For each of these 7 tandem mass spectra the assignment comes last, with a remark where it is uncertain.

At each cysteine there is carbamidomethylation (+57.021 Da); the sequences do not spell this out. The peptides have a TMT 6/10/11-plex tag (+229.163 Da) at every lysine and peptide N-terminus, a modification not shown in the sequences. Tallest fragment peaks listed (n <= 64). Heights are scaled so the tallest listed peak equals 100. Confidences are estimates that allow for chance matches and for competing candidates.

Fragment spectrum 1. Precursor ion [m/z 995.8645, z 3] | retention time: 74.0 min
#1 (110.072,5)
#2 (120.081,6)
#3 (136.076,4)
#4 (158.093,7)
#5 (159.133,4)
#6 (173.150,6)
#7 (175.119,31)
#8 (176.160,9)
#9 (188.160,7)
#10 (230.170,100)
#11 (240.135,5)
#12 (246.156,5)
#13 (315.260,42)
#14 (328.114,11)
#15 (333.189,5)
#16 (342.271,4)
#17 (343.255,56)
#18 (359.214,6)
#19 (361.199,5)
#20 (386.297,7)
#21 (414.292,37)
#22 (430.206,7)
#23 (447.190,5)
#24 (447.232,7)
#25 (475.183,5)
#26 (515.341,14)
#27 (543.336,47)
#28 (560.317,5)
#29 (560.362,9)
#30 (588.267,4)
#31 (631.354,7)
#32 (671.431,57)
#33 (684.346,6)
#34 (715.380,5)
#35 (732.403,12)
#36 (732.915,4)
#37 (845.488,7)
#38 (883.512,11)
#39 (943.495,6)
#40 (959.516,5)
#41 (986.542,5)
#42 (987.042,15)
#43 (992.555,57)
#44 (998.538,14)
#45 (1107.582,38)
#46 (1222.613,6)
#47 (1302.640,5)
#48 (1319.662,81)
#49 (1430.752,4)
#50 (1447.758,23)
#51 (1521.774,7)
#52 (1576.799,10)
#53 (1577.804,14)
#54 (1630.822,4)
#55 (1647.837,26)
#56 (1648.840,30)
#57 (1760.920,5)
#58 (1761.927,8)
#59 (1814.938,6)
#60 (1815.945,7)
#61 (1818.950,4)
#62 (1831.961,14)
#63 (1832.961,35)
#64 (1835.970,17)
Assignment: EVQELDKYPEVEVVANPPEWR picked at isotope +1
Match confidence: moderate
Runners-up: none
Fragment assignments: tag ion 230.170 | y1 175.119 | y13 1521.774 | y1-NH3 158.093 | y5 684.346 | b1 359.214 | b6 943.495 | y2 361.199 | b4 715.380 | b12^2 959.516 | imm Y 136.076

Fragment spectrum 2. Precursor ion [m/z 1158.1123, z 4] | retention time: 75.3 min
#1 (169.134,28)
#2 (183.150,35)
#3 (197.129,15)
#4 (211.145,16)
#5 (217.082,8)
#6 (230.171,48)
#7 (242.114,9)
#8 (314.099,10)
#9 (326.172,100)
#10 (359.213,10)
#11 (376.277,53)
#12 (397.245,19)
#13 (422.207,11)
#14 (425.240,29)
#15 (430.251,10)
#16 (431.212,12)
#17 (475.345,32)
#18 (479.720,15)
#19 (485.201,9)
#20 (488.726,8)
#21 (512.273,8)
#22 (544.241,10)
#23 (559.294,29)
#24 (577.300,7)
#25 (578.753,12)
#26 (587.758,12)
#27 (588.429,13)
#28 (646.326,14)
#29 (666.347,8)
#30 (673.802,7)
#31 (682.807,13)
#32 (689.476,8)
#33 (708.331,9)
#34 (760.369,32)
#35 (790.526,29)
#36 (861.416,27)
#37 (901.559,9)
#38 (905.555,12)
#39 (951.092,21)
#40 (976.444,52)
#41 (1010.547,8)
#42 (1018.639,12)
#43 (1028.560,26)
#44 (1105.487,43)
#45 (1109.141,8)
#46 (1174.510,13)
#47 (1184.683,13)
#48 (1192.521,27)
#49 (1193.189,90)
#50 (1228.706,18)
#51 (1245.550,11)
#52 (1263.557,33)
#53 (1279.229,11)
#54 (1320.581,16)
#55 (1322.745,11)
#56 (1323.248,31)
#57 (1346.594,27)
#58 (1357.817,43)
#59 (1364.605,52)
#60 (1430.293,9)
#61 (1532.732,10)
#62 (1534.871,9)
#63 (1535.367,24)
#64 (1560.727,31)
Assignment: EAESNTDESATPVPIDVSTAPASNDVSKPLEIDTTLVK picked at isotope +1
Match confidence: very high
Runners-up: none
Monoisotopic mass: 4627.4212 Da; Residues whose order the peaks leave open: P12-V13, P14-V17, P21-A22, S23-D25, S27-K28, P29-E31
Fragment assignments: int PID 326.172 | y18^2 1193.189 | y1 376.277 | b7 976.444 | b11 1364.605 | tag ion 230.171 | y10 1357.817 | b8 1105.487 | int PI-CO 183.150 | b10 1263.557 | b5 760.369 | y2 475.345 | y21^2 iso1 1323.248 | b13 1560.727 | y5 790.526 | int VPID 425.240 | b3 559.294 | int PV-CO 169.134 | b6 861.416 | b9 1192.521 | b11-H2O 1346.594 | y25^2 iso1 1535.367 | y13^2 951.092 | y19^2 1228.706 | int PI 211.145 | int PV 197.129 | b4 646.326 | b9-H2O 1174.510 | y18-NH3^2 1184.683 | y3 588.429 | y6 905.555 | int IDTT 431.212 | y7 1018.639 | b10-H2O 1245.550 | y21^2 1322.745 | y20^2 1279.229 | b2 430.251 | a13 1532.732 | b1 359.213 | y12^2 901.559 | int PASND 485.201 | y25^2 1534.871 | y16^2 1109.141 | y4 689.476 | int PIDVS 512.273 | int ES 217.082

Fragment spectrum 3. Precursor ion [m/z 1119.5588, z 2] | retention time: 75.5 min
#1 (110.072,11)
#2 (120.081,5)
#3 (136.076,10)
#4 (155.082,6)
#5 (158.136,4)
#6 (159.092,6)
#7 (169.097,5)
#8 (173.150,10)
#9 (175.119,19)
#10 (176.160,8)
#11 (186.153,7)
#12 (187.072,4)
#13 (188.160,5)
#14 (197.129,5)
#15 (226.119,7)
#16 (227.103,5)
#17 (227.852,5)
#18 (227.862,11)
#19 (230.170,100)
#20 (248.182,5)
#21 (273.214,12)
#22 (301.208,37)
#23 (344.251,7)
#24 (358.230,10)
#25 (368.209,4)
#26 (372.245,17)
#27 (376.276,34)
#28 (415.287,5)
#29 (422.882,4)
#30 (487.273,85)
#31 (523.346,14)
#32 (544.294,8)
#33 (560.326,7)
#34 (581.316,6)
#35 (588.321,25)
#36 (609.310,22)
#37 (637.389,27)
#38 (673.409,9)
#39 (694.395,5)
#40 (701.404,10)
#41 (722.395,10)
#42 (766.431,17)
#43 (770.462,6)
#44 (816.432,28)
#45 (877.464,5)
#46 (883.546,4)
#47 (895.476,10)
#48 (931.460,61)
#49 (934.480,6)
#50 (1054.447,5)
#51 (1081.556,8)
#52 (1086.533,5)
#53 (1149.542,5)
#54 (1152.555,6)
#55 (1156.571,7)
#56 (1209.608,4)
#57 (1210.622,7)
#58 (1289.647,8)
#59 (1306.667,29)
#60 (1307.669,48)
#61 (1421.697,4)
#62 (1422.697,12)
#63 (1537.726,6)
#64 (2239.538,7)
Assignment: AADTIDDPGAWEENFK picked at isotope +1
Match confidence: very high
Runners-up: none
Monoisotopic mass: 2236.1054 Da; Residues whose order the peaks leave open: G9-A10
Fragment assignments: tag ion 230.170 | b3 487.273 | b7 931.460 | y9 iso1 1307.669 | b1 301.208 | y1 376.276 | y9 1306.667 | b6 816.432 | y3 637.389 | b4 588.321 | b2 372.245 | y4 766.431 | y2 523.346 | a1 273.214 | y10 iso1 1422.697 | b5 701.404 | y5 895.476 | a5 673.409 | y9-NH3 1289.647 | y6 1081.556 | int PGA 226.119 | a2 344.251 | b10 1156.571 | a4 560.326 | imm W 159.092 | int PG 155.082 | y5-H2O 877.464 | imm F 120.081 | y8 1209.608 | y10 1421.697 | int AD 187.072

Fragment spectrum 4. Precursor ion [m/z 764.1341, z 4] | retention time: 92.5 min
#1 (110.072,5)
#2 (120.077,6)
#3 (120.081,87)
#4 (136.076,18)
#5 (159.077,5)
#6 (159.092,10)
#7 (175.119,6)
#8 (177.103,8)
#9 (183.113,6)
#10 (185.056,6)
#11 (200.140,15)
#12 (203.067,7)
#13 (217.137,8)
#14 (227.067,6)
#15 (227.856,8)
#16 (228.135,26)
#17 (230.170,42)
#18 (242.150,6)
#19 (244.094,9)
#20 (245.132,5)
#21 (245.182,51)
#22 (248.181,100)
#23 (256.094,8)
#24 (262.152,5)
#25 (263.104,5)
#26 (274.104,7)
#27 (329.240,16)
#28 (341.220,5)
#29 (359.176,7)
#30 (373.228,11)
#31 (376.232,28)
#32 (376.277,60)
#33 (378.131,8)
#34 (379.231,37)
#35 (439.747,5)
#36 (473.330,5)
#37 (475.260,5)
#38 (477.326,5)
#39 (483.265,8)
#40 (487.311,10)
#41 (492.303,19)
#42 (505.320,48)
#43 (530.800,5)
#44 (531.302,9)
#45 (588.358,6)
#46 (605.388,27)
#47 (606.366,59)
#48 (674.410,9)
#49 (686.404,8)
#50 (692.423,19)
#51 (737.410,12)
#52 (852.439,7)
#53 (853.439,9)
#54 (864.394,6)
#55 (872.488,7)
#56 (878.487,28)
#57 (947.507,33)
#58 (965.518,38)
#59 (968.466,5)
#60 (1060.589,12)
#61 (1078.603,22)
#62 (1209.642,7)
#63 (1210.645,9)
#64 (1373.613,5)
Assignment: VYLSADSLMLNIQDSGFDDMTEK picked at isotope +3
Match confidence: high
Runners-up: none
Monoisotopic mass: 3049.5030 Da; Residues whose order the peaks leave open: A5-D6, L10-Q13, D14-D18
Fragment assignments: imm F 120.081 | y1 376.277 | y3 606.366 | y2 505.320 | tag ion 230.170 | b7 965.518 | b7-H2O 947.507 | b6 878.487 | b3 605.388 | int LN 228.135 | b8 1078.603 | b2 492.303 | b4 692.423 | imm Y 136.076 | b1 329.240 | int LN-CO 200.140 | y4 737.410 | b8-H2O 1060.589 | y2-H2O 487.311 | y5 iso1 853.439 | b9 iso1 1210.645 | int QD 244.094 | b4-H2O 674.410 | int SAD-H2O 256.094 | int LM-CO 217.137 | int FDD 378.131 | y5 852.439 | b9 1209.642 | int SAD 274.104 | int MLN 359.176 | int DS 203.067 | int DS-H2O 185.056 | y3-H2O 588.358 | int IQ 242.150 | int LM 245.132 | y10 1373.613 | int FD 263.104 | int SA 159.077 | int LNI 341.220

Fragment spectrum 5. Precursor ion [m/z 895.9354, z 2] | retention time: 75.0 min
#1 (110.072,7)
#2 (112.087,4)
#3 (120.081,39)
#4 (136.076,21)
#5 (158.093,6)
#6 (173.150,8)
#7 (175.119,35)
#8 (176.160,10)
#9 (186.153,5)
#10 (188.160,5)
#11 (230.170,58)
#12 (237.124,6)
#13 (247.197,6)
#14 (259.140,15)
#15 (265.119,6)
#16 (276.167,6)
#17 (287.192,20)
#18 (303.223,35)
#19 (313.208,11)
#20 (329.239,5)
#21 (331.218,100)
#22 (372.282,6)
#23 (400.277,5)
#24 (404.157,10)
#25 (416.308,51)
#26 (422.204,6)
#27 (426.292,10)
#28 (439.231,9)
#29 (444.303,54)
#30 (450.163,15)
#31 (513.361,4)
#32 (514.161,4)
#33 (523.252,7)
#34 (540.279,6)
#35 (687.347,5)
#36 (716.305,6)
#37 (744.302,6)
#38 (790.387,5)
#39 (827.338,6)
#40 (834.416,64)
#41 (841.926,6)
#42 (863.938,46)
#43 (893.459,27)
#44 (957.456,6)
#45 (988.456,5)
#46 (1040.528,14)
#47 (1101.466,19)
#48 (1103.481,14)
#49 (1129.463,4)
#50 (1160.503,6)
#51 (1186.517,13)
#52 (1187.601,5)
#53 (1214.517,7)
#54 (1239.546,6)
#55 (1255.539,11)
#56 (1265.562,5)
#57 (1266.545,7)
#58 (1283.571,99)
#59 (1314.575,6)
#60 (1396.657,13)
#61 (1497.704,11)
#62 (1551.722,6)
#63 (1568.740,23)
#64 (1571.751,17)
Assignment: TIPM(+15.99)DGD(-18.01)FFTYTR
Match confidence: moderate
Runners-up: TIPM(+15.99)D(-18.01)GDFFTYTR (very low)
Fragment assignments, taking the likeliest candidate: b1 331.218 | y11-CH4SO 1283.571 | y6 834.416 | tag ion 230.170 | b2 444.303 | a2 416.308 | precursor-CH4SO^2 863.938 | imm F 120.081 | a1 303.223 | y1 175.119 | b7-CH4SO 893.459 | imm Y 136.076 | y2-NH3 259.140 | y9 1103.481 | b8-CH4SO 1040.528 | y10-CH4SO 1186.517 | y12-CH4SO 1396.657 | b11-H2O 1497.704 | b2-H2O 426.292 | y3 439.231 | y4-NH3 523.252 | y3-NH3 422.204 | y4 540.279 | y1-NH3 158.093 | int TY 265.119 | int TY-CO 237.124 | b7 957.456 | y2 276.167 | y8 988.456 | b9-CH4SO 1187.601 | y5 687.347 | int PM(+15.99)DGD(-18.01) 514.161 | imm R-NH3 112.087 | a3 513.361

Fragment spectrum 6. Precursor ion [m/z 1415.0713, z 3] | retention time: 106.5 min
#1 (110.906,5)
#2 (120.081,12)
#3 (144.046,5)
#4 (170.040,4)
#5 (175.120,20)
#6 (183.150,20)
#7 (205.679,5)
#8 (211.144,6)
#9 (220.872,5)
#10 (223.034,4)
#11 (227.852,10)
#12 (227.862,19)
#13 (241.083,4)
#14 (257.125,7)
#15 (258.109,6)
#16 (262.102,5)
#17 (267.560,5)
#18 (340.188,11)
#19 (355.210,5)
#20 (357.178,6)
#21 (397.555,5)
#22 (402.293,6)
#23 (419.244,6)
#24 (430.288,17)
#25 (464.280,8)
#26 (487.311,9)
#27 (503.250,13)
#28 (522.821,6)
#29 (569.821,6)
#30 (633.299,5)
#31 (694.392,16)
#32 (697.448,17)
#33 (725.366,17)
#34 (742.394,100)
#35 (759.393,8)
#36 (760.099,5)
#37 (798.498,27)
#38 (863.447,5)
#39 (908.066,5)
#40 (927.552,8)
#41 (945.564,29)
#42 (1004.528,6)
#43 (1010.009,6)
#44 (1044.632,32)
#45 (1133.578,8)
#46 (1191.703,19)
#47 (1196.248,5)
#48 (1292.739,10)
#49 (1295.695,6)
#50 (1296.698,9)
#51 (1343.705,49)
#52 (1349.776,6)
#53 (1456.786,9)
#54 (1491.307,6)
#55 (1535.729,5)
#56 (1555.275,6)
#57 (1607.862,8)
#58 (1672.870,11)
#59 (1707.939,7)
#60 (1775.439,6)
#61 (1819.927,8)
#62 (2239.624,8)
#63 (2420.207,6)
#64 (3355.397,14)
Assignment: SIGPLTFVFTGSGNVSQGAQEVFSELP(+15.99)IEYVPPEMLR picked at isotope +2
Match confidence: high
Runners-up: none
Monoisotopic mass: 4240.1605 Da; Residues whose order the peaks leave open: S1-I2, P4-L5, S12-N14, V15-I28, Y30-V31, P32-E34, M35-L36
Fragment assignments: y6 742.394 | b8 1044.632 | b7 945.564 | b6 798.498 | y1 175.120 | int PL-CO 183.150 | b9 1191.703 | y6-NH3 725.366 | b2 430.288 | b5 697.448 | imm F 120.081 | b10 1292.739 | b3 487.311 | b7-H2O 927.552 | y9 1133.578 | b14 1607.862 | int QGA 257.125 | y8 1004.528 | b11 1349.776 | int PL 211.144 | int QEV 357.178 | a2 402.293 | int QE 258.109 | y3 419.244

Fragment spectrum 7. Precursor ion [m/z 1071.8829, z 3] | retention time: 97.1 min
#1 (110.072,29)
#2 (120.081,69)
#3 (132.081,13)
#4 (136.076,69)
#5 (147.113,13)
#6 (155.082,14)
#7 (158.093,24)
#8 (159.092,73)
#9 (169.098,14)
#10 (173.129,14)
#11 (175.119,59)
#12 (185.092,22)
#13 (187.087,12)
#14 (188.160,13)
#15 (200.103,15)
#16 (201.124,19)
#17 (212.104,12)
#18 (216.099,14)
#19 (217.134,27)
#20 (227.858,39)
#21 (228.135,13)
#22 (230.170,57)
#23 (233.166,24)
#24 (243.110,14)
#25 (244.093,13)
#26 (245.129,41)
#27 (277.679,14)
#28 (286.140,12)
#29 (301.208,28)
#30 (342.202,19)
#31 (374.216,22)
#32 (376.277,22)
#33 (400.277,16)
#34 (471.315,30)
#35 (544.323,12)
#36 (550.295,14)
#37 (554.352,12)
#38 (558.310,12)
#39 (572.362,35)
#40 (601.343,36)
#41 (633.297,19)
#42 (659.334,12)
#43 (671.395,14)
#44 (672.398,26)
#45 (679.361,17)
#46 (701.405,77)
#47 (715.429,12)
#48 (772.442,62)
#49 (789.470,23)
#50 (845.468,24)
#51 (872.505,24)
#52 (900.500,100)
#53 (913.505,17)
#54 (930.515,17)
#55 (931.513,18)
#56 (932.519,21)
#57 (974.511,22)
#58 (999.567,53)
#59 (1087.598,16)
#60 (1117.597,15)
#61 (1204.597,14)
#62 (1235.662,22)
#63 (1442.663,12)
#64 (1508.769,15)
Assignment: AVATEAQVPFLSM(+15.99)NGSEFIEMIGGLGAAR picked at isotope +2
Match confidence: high
Runners-up: AVATEAQVPFLSM(+15.99)N(+0.98)GSEFIEMIGGLGAAR picked at isotope +1 (very low); AVATEAQVP(+15.99)FLSMNGSEFIEMIGGLGAAR picked at isotope +2 (very low)
Monoisotopic mass: 3210.6256 Da; Residues whose order the peaks leave open: P9-F18, M21-I22, G24-L25, G26-A28
Fragment assignments, taking the likeliest candidate: b7 900.500 | b5 701.405 | imm F 120.081 | b6 772.442 | y1 175.119 | tag ion 230.170 | b8 999.567 | int PF 245.129 | y7 601.343 | b4 572.362 | b3 471.315 | b1 301.208 | int PF-CO 217.134 | y9 845.468 | y1-NH3 158.093 | a7 872.505 | y10 974.511 | y4 374.216 | int LS 201.124 | y11 1087.598 | b2 400.277 | int AQ 200.103 | int LS-CO 173.129 | int QV 228.135 | b4-H2O 554.352 | y6 544.323

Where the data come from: The sample was prepared from Drosophila melanogaster. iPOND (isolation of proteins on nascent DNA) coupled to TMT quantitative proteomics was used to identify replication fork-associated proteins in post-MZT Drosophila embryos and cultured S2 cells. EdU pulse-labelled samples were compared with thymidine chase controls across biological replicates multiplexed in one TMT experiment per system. Cleavage enzyme: trypsin. Fragmented by HCD.